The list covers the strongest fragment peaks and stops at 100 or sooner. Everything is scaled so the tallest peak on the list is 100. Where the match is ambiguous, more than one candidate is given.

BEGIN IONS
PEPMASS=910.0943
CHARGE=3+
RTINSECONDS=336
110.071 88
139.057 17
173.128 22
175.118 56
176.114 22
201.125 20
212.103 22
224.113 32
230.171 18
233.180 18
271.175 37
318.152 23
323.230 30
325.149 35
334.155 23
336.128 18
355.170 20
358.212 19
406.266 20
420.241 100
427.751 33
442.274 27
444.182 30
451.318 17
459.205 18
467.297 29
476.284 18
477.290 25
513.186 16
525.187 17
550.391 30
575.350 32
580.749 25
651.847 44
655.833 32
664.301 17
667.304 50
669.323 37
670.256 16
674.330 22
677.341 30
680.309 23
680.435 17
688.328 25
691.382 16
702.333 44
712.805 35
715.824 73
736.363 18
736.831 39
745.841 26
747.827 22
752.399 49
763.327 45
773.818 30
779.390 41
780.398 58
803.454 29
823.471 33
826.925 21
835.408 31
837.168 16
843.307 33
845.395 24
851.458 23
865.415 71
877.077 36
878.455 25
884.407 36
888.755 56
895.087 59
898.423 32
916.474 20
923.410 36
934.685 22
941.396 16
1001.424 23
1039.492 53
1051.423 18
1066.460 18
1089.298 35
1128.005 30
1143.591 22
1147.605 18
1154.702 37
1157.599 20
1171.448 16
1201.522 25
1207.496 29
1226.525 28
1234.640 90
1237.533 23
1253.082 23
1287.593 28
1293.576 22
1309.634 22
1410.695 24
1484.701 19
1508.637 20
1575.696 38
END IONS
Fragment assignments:
* 175.118 = y1 +R
* 476.284 = y4 +TSL
* 575.350 = y5 +V
* 803.454 = y7 +ID
* 1147.605 = y10 +NTE
* 1234.640 = y11 +S
* 845.395 = y15++
* 420.241 = b1 +(tmtpro)-N(deam)
* 667.304 = b3 +SC(cam)
* 780.398 = b4 +I
* 1039.492 = b6 +VC(cam)
* 747.827 = b10++
* 271.175 = y2-NH3
* 358.212 = y3-NH3
* 677.341 = y12-H2O++
* 1410.695 = y13-H2O
* 752.399 = a4
* 888.755 = prec-CH4SO+++
* 459.205 = TEID internal
* 110.071 = imm(H)
Putative peptide: (tmtpro)-N(deam)SC(cam)IVC(cam)NM(ox)GHSNTEIDVTSLR
Certainty: 0.99
Competing matches: nothing close
Mods: a TMTpro tag on the N-terminus, deamidation on N1, carbamidomethylation on C3, carbamidomethylation on C6 and oxidation on M8
Calculated monoisotopic mass: 2727.2587 Da
Precursor mass error: +0.9 ppm
Matched intensity: 28%
Backbone bonds with an ion: 10 of 20
Protein match: S-adenosylhomocysteine hydrolase-like protein 1 (AHCYL1, O43865)
Species: Homo sapiens
Observed mass: 2727.261 Da

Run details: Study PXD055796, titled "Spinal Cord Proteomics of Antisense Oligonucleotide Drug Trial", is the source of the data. Species of origin: Homo sapiens. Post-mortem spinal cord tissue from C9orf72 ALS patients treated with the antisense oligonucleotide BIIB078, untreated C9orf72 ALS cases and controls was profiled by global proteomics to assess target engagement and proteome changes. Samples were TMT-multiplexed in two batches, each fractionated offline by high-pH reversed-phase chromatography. The sample: run type: fraction series; material: spinal cord tissue; extract: high-pH reversed-phase peptide fraction; fraction: 60. The protease here was trypsin. The peptide ions were fragmented by HCD; the mass spectrometer was Orbitrap Astral.